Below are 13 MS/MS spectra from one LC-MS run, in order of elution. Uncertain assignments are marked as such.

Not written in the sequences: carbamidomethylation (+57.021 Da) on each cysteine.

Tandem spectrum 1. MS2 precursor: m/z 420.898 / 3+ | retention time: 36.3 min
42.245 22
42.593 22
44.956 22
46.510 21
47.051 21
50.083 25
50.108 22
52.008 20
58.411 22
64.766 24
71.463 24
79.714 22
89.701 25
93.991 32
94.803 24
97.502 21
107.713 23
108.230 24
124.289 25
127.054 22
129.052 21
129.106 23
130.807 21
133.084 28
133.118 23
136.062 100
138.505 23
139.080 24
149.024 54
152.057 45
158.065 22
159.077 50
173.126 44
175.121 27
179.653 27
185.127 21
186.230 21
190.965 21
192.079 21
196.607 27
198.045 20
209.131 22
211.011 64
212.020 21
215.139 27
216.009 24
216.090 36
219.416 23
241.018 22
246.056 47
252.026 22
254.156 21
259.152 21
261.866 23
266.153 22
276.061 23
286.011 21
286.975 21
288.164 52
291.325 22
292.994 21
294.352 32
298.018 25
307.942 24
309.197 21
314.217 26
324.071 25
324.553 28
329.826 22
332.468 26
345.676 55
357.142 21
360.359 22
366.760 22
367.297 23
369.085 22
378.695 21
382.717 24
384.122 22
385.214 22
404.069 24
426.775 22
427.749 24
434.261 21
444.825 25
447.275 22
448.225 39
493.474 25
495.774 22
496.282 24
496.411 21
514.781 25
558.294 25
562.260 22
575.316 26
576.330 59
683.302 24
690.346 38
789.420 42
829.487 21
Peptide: GTLTVVDNRTGK
Confidence: moderate, 80%
Other contenders: n/a
Peak identities:
m/z 575.316: y(5)
m/z 288.164: y(5)(2+)
m/z 690.346: y(6) +D
m/z 345.676: y(6)(2+)
m/z 789.420: y(7) +V
m/z 159.077: b(2) +GT
m/z 558.294: y(5)-NH3

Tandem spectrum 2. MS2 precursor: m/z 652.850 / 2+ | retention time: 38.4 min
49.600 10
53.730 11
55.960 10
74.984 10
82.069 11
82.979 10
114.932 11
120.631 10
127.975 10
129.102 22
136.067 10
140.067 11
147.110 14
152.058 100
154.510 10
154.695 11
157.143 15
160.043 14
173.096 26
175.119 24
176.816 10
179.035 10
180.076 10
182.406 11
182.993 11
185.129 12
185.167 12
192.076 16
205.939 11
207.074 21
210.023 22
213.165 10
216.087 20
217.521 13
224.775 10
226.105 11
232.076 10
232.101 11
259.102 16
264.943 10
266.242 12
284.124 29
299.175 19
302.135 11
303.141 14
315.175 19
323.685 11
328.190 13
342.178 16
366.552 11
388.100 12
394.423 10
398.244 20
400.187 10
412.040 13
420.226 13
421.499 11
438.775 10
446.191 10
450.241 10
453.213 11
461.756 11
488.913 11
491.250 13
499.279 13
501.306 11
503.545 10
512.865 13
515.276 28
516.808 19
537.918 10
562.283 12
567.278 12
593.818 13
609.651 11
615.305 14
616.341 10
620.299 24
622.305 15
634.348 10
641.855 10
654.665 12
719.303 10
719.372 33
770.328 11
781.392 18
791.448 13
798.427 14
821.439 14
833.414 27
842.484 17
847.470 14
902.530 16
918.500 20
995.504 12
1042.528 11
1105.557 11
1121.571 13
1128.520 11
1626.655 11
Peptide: ALMAAKVEASSAR
Confidence: strong, 90%
Other contenders: n/a
Peak identities:
m/z 175.119: y(1) +R
m/z 420.226: y(4) +SSA
m/z 491.250: y(5) +A
m/z 620.299: y(6) +E
m/z 719.372: y(7) +V
m/z 847.470: y(8) +K
m/z 918.500: y(9) +A
m/z 185.129: b(2) +AL
m/z 315.175: y(3)-H2O
m/z 302.135: y(6)-NH3(2+)
m/z 1042.528: b(11)-NH3

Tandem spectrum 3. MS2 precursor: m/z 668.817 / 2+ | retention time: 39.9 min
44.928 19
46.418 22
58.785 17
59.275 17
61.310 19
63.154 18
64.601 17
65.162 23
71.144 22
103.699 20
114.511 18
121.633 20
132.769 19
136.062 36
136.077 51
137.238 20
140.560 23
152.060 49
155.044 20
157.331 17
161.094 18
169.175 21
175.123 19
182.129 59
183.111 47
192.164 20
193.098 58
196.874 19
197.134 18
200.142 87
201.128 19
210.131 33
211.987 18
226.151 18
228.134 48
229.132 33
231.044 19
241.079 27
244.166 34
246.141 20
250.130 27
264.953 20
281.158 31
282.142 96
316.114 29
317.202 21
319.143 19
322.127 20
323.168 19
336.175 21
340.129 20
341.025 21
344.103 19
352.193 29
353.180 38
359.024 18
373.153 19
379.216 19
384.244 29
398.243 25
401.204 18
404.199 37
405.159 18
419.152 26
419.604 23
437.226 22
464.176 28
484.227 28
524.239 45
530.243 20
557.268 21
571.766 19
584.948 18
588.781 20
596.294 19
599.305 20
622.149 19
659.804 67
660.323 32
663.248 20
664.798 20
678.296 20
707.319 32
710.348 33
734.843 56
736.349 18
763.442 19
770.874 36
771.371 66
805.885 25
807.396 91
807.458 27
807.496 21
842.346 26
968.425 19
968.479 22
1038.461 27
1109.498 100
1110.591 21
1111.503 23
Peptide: QVAACPVSGYER
Confidence: very strong, 99%
Other contenders: n/a
Peak identities:
m/z 524.239: y(4)
m/z 710.348: y(6) +VS
m/z 807.396: y(7) +P
m/z 404.199: y(7)(2+)
m/z 484.227: y(8)(2+) +C
m/z 1038.461: y(9) +A
m/z 1109.498: y(10) +A
m/z 228.134: b(2) +QV
m/z 530.243: b(5) +AAC
m/z 281.158: b(3)-H2O
m/z 282.142: b(3)-NH3
m/z 352.193: b(4)-H2O
m/z 353.180: b(4)-NH3
m/z 200.142: a(2)
m/z 659.804: p-H2O(2+)
m/z 136.077: imm Y

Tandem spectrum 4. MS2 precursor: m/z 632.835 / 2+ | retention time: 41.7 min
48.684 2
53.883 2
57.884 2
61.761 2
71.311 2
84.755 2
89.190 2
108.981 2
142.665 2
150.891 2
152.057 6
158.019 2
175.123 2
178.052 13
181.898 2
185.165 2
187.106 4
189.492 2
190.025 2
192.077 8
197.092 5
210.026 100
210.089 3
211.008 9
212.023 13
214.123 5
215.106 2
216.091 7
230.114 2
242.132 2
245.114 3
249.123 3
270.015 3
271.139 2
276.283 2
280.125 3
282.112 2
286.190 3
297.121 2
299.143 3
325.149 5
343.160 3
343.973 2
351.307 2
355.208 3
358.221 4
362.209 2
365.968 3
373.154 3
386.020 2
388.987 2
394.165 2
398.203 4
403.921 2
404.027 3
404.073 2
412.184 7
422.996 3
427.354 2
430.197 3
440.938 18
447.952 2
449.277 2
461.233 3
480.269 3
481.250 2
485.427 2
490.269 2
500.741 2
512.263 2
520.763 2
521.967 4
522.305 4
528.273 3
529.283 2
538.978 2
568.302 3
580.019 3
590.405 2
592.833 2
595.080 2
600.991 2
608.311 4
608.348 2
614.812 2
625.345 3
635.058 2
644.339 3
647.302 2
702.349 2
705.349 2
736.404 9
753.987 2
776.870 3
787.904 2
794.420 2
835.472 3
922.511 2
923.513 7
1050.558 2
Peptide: [+42.0106]-ATQSVQTFGRK
Confidence: strong, 90%
Other contenders: n/a
Peak identities:
m/z 608.348: y(5)
m/z 736.404: y(6) +Q
m/z 835.472: y(7) +V
m/z 922.511: y(8) +S
m/z 1050.558: y(9) +Q
m/z 215.106: b(2) +[+42.0106]-AT
m/z 343.160: b(3) +Q
m/z 430.197: b(4) +S
m/z 286.190: y(2)-NH3
m/z 490.269: y(4)-NH3
m/z 197.092: b(2)-H2O
m/z 325.149: b(3)-H2O
m/z 412.184: b(4)-H2O
m/z 187.106: a(2)

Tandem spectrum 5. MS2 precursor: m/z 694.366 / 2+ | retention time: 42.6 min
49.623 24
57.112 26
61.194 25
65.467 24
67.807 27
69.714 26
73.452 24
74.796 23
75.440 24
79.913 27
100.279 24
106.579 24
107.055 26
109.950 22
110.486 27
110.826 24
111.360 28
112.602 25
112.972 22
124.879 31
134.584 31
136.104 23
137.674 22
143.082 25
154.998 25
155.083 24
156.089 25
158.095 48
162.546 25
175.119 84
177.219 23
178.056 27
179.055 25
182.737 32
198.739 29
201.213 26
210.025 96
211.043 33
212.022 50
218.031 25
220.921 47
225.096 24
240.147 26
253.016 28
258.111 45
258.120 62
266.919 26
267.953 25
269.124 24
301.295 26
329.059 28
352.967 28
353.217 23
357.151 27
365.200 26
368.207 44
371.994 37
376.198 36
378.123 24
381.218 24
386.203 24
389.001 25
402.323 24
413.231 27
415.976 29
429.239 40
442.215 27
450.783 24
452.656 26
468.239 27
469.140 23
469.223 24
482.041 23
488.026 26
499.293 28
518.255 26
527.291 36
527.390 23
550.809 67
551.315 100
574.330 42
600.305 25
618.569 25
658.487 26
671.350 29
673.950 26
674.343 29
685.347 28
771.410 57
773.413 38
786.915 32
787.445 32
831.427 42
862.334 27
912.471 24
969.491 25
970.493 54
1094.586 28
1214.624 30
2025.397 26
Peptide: ATDLRQELNATR
Confidence: strong, 90%
Other contenders: n/a
Peak identities:
m/z 175.119: y(1) +R
m/z 574.330: y(5)
m/z 831.427: y(7) +QE
m/z 550.809: y(9)(2+) +LR
m/z 158.095: y(1)-NH3
m/z 970.493: y(8)-NH3
m/z 155.083: b(2)-H2O

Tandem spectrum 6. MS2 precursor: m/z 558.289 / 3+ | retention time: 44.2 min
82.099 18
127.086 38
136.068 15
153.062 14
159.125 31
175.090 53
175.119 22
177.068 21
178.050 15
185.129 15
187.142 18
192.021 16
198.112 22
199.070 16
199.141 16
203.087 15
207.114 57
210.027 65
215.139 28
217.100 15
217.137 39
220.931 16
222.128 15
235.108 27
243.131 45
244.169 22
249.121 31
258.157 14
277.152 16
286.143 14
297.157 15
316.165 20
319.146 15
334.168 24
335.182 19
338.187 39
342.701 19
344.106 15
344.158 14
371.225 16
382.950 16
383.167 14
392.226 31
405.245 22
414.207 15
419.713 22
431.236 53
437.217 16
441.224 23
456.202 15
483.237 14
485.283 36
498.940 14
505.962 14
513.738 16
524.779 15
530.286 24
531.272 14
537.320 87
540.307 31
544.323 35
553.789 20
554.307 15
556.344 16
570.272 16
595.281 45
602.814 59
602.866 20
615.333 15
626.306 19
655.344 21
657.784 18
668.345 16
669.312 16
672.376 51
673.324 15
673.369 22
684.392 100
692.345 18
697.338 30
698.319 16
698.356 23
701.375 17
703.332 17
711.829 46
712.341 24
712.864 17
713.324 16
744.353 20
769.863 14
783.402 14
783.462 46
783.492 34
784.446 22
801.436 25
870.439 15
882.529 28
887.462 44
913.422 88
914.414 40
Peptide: LESAVNTASQQLQQR
Confidence: very strong, 99%
Other contenders: n/a
Peak identities:
m/z 175.119: y(1) +R
m/z 431.236: y(3) +QQ
m/z 544.323: y(4) +L
m/z 672.376: y(5) +Q
m/z 887.462: y(7) +SQ
m/z 530.286: y(9)(2+) +TA
m/z 243.131: b(2) +LE
m/z 414.207: y(3)-NH3
m/z 655.344: y(5)-NH3
m/z 783.402: y(6)-NH3
m/z 870.439: y(7)-NH3
m/z 697.338: b(7)-H2O
m/z 215.139: a(2)

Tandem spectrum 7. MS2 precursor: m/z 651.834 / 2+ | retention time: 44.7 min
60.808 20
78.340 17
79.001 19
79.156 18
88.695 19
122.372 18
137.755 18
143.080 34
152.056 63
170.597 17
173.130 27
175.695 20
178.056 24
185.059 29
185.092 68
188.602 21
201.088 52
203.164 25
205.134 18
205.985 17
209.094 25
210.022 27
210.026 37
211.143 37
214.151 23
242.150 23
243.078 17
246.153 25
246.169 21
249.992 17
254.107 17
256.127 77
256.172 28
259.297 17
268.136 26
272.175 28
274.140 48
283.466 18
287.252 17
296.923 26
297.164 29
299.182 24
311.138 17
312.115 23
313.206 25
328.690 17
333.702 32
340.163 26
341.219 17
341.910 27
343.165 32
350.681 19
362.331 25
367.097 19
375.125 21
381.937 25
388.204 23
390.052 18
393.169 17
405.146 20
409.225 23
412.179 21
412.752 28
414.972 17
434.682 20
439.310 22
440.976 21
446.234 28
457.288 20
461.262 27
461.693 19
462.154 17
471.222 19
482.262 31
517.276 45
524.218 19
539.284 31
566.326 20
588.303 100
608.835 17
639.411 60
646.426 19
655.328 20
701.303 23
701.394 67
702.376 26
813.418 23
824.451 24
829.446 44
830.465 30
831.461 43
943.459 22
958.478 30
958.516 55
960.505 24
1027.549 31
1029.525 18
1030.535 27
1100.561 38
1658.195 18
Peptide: TTAAEQIAAAEAR
Confidence: very strong, 99%
Other contenders: n/a
Peak identities:
m/z 246.153: y(2) +AR
m/z 446.234: y(4) +AE
m/z 517.276: y(5) +A
m/z 588.303: y(6) +A
m/z 701.394: y(7) +I
m/z 829.446: y(8) +Q
m/z 958.478: y(9) +E
m/z 1029.525: y(10) +A
m/z 1100.561: y(11) +A
m/z 274.140: b(3) +TTA
m/z 185.092: b(2)-H2O
m/z 256.127: b(3)-H2O

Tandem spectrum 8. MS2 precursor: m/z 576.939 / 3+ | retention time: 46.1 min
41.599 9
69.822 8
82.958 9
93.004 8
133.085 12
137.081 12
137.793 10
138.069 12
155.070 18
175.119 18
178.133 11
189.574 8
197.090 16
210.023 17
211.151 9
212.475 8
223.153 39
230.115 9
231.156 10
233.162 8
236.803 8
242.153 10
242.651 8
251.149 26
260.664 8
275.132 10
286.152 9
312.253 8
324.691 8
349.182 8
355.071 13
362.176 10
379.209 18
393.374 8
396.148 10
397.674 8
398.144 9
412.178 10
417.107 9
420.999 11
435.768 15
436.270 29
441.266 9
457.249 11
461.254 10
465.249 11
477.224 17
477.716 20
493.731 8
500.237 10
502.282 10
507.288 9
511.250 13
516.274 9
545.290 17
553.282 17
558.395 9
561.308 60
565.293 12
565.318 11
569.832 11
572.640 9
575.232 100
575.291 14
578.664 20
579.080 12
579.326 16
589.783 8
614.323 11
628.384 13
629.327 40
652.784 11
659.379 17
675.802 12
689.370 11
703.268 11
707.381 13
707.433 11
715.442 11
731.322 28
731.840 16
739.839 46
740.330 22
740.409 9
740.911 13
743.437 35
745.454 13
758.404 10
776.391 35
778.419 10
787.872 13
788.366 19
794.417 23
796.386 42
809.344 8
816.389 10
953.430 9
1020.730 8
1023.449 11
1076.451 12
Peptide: HIQGDRMDFPEVER
Confidence: very strong, 99%
Other contenders: n/a
Peak identities:
m/z 175.119: y(1) +R
m/z 629.327: y(5)
m/z 776.391: y(6) +F
m/z 589.783: y(9)(2+) +RMD
m/z 675.802: y(11)(2+) +GD
m/z 739.839: y(12)(2+) +Q
m/z 796.386: y(13)(2+) +I
m/z 251.149: b(2) +HI
m/z 379.209: b(3) +Q
m/z 953.430: b(8)
m/z 477.224: b(8)(2+)
m/z 286.152: y(2)-H2O
m/z 731.322: y(12)-NH3(2+)
m/z 787.872: y(13)-NH3(2+)
m/z 362.176: b(3)-NH3
m/z 223.153: a(2)

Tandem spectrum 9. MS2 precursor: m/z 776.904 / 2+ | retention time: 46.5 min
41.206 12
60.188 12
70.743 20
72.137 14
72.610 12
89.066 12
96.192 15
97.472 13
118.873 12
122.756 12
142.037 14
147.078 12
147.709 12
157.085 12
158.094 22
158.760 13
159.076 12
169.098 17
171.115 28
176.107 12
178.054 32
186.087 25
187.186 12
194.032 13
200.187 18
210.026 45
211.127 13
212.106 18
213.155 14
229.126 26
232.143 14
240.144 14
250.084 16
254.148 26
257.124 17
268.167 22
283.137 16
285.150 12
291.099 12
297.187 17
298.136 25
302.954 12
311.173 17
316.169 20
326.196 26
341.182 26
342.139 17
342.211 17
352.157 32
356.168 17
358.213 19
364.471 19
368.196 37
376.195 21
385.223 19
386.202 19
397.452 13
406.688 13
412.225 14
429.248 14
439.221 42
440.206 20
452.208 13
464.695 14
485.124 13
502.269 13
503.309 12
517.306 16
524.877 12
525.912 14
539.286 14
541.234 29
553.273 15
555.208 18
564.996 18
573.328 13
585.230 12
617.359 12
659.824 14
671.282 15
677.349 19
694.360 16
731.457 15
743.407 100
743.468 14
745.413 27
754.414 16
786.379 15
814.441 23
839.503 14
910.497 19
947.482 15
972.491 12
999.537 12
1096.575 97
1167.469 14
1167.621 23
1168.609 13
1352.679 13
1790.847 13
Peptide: SLGGAAPNAAPEALSAR
Confidence: strong, 90%
Other contenders: n/a
Peak identities:
m/z 517.306: y(5)
m/z 743.407: y(7) +PE
m/z 814.441: y(8) +A
m/z 999.537: y(10) +NA
m/z 1096.575: y(11) +P
m/z 1167.621: y(12) +A
m/z 1352.679: y(15) +GGA
m/z 386.202: b(5)
m/z 158.094: y(1)-NH3
m/z 229.126: y(2)-NH3
m/z 429.248: y(4)-NH3
m/z 368.196: b(5)-H2O
m/z 186.087: int. GGA
m/z 257.124: int. NAA
m/z 283.137: int. APN

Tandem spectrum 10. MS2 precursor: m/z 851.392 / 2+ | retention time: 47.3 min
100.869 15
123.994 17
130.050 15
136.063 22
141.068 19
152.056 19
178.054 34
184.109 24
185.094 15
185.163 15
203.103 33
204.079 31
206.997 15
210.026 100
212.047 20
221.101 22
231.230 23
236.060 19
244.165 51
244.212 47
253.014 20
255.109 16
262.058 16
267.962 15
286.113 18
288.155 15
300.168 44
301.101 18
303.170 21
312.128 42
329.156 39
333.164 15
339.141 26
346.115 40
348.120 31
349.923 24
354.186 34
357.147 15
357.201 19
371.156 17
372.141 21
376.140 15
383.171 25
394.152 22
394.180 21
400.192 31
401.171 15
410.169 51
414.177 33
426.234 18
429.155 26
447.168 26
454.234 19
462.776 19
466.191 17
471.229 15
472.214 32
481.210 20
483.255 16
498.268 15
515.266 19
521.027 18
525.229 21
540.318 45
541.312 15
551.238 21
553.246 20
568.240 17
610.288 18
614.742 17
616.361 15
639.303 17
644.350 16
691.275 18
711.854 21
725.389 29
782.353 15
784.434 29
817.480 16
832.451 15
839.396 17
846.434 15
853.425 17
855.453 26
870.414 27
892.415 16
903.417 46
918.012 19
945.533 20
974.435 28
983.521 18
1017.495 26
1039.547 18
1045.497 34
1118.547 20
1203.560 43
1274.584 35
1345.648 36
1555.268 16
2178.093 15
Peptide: GGGGGAAASAAAAAEEEAAGR
Confidence: strong, 90%
Other contenders: n/a
Peak identities:
m/z 903.417: y(9)
m/z 974.435: y(10) +A
m/z 1045.497: y(11) +A
m/z 1203.560: y(13) +SA
m/z 1274.584: y(14) +A
m/z 1345.648: y(15) +A
m/z 286.113: b(5)
m/z 357.147: b(6) +A
m/z 870.414: b(13)
m/z 339.141: b(6)-H2O
m/z 481.210: b(8)-H2O
m/z 568.240: b(9)-H2O
m/z 329.156: a(6)

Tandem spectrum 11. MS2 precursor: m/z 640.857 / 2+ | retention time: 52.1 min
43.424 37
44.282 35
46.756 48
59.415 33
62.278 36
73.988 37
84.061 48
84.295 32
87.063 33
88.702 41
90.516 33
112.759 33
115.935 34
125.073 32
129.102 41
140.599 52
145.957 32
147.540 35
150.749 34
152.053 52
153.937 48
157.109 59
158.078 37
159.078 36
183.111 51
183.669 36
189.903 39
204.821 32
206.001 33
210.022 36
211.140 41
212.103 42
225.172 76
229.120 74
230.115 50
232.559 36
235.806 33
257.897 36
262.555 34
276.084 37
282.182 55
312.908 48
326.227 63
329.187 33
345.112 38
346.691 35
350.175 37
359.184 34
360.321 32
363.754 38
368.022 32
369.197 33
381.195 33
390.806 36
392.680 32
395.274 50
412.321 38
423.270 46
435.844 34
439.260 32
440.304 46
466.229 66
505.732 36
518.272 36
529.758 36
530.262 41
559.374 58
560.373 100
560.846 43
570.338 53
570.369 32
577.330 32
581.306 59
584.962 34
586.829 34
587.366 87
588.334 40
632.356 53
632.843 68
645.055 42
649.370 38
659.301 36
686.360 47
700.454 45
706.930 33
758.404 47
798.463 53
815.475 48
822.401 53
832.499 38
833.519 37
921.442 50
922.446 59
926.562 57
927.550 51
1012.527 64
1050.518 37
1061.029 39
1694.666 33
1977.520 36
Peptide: RLAVFIDRYQ
Confidence: strong, 90%
Other contenders: n/a
Peak identities:
m/z 440.304: b(4)
m/z 587.366: b(5) +F
m/z 700.454: b(6) +I
m/z 815.475: b(7) +D
m/z 423.270: b(4)-NH3
m/z 570.338: b(5)-NH3
m/z 798.463: b(7)-NH3
m/z 559.374: a(5)
m/z 632.356: p-NH3(2+)

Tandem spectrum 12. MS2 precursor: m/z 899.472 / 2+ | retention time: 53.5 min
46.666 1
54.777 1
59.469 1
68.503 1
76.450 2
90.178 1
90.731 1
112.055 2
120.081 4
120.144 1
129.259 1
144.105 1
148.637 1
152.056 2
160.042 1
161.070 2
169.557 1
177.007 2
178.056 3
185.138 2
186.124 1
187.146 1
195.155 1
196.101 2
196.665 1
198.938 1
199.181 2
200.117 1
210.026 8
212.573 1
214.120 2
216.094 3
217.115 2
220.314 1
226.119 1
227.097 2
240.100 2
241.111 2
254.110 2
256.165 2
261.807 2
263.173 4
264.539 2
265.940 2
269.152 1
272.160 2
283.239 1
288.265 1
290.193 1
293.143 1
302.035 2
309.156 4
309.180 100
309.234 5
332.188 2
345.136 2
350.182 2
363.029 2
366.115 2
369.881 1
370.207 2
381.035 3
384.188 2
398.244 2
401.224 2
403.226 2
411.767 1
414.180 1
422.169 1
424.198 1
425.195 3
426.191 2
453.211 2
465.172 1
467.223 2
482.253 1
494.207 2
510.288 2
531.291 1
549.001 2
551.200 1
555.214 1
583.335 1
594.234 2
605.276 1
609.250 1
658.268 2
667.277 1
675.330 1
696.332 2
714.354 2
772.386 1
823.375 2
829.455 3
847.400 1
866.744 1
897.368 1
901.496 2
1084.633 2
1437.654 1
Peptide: VSQEQAALAAAVQQANAK
Confidence: strong, 90%
Other contenders: n/a
Peak identities:
m/z 332.188: y(3) +NAK
m/z 403.226: y(4) +A
m/z 531.291: y(5) +Q
m/z 829.455: y(8) +AVQ
m/z 714.354: b(7)
m/z 426.191: b(4)-H2O
m/z 696.332: b(7)-H2O

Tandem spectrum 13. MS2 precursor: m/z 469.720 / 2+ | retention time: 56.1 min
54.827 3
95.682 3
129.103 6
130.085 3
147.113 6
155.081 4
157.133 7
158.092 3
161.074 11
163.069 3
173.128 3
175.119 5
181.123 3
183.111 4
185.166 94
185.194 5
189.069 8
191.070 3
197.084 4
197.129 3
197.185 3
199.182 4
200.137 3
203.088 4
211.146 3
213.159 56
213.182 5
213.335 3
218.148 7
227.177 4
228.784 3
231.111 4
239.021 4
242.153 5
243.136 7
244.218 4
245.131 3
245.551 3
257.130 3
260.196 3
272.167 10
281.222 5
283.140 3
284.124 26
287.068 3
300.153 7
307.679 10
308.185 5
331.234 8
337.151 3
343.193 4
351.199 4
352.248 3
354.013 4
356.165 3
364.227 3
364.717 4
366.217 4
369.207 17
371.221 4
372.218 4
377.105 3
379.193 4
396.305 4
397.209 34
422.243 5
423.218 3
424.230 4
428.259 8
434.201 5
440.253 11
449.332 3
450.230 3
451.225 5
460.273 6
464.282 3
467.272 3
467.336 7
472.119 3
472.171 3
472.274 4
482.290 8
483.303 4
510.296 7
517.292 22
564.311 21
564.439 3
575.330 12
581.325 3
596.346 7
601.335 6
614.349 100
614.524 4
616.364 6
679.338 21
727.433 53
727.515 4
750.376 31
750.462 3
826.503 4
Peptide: GMADLFER
Confidence: strong, 90%
Other contenders: n/a
Peak identities:
m/z 175.119: y(1) +R
m/z 451.225: y(3) +FE
m/z 564.311: y(4) +L
m/z 679.338: y(5) +D
m/z 750.376: y(6) +A
m/z 189.069: b(2) +GM
m/z 158.092: y(1)-NH3
m/z 434.201: y(3)-NH3
m/z 161.074: a(2)

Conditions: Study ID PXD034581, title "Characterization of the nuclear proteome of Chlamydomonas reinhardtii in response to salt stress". This one is from Chlamydomonas reinhardtii. Sample conditions: strain: CC-503 cw92 mt+; material: cells; extract: nuclear proteins; medium: TAP medium; time: 24 h. Protein cleavage by trypsin. These spectra were measured on maXis.